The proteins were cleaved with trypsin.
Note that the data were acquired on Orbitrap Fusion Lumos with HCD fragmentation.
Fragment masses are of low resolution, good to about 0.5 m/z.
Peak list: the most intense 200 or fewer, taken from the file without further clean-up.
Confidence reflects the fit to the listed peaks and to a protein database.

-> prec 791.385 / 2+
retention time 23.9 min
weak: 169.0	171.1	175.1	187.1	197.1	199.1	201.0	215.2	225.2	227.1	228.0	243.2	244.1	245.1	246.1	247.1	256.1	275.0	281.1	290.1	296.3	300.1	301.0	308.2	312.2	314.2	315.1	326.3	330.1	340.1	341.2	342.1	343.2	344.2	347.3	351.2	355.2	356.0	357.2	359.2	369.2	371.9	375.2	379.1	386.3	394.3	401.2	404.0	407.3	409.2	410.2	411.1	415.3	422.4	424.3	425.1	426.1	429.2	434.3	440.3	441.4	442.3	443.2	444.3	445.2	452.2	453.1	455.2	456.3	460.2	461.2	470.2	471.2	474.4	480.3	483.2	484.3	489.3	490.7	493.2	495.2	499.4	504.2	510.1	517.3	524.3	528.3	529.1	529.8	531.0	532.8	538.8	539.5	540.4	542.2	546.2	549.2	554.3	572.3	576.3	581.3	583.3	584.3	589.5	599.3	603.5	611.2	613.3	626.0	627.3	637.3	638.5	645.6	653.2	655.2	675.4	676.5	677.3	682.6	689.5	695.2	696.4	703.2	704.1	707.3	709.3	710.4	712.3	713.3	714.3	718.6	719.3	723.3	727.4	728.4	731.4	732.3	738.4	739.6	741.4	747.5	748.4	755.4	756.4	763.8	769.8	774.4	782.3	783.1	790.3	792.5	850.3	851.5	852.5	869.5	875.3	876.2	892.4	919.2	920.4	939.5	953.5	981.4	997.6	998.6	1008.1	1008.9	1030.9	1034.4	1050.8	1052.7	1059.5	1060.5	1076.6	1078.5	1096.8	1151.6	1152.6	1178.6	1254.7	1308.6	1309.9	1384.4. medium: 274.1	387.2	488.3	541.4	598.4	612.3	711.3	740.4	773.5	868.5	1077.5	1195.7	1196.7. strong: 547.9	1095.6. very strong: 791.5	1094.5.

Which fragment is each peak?
mz,ion
175.1,y(1)
274.1,b(3)
312.2,y(2)
359.2,a(4)
387.2,b(4)
440.3,y(3)
441.4,y(3) 13C
460.2,a(5)
470.2,b(5)-H2O
471.2,b(5)-H2O 13C
488.3,b(5)
489.3,b(5) 13C
541.4,y(4)
542.2,y(4) 13C
547.9,y(9)++
598.4,y(10)++
612.3,y(5)
613.3,y(5) 13C
740.4,y(6)
741.4,y(6) 13C
851.5,y(7)-NH3
852.5,y(7)-NH3 13C
868.5,y(7)
869.5,y(7) 13C
997.6,y(8)
998.6,y(8) 13C
1076.6,y(9)-H2O
1077.5,y(9)-NH3
1078.5,y(9)-NH3 13C
1094.5,y(9)
1095.6,y(9) 13C
1195.7,y(10)
1196.7,y(10) 13C
1308.6,y(11)

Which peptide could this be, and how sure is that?
SGELTPEQQATQHR
Confidence in the match: 99%
Also possible: nothing close

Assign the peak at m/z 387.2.
The ion observed at m/z 387.2 is b(4). It represents the first 4 residues (SGEL), charge 1+.

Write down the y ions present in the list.
y1, y2, y3, y4, y5, y6, y7, y8, y9, y10 and y11.